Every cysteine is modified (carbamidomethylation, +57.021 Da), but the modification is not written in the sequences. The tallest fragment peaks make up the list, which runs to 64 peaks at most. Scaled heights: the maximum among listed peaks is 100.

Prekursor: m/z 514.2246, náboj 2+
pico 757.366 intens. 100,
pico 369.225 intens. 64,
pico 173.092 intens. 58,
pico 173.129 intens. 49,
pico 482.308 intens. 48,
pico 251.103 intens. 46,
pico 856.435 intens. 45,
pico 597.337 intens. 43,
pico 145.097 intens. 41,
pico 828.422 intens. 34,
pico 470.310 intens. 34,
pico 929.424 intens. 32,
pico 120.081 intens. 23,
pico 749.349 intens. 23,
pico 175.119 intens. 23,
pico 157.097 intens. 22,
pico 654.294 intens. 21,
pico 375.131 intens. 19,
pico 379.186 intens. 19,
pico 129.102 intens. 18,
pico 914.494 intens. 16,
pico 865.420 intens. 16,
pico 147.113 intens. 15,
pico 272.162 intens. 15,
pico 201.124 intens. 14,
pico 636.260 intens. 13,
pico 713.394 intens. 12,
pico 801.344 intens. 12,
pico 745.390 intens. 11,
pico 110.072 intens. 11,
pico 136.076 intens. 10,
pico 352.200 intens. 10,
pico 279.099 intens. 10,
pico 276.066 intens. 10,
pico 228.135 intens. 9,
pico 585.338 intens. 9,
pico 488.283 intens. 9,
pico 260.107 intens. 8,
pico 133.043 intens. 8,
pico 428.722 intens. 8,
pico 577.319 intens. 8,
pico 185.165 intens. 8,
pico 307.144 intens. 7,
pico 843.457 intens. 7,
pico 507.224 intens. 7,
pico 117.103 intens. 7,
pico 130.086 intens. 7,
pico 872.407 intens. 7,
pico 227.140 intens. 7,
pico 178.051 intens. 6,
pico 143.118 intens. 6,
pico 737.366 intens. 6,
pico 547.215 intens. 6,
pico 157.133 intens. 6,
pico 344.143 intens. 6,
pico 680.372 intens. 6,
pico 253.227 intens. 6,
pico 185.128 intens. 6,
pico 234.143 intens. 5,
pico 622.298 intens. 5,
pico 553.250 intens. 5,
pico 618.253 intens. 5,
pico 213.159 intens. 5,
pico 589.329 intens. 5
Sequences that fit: {"DYIECAEK": "probable"}
PTMs: only the fixed ones
Theoretical neutral mass: 1026.4328 Da
Error: +1.8 ppm
Intensity explained: 14%
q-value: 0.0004
From protein: Serpin B7 (SERPINB7, O75635)
Residues: 113-120
Species: Homo sapiens
Residues the ladder does not order: D1-Y2, C5-E7
Marked peaks: 147.113: y1 | 507.224: y4 | 636.260: y5 | 749.349: y6 | 279.099: b2 | 129.102: y1-H2O | 130.086: y1-NH3 | 618.253: y5-H2O | 251.103: a2 | 133.043: imm C(cam) | 136.076: imm Y
Probably co-isolated: TAVCDIPPR, charge 2, m/z 514.76; its peaks: 173.092: b2 | 175.119: y1 | 272.162: b3 | 369.225: y3 | 482.308: y4 | 547.215: b5 | 597.337: y5 | 757.366: y6 | 856.435: y7

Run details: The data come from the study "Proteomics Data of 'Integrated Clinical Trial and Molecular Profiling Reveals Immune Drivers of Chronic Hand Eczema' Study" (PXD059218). The sample originates from Homo sapiens. Sample details: material: skin. Peptides were produced with trypsin as the protease. The instrument was Orbitrap Exploris 480, and the fragmentation method was HCD.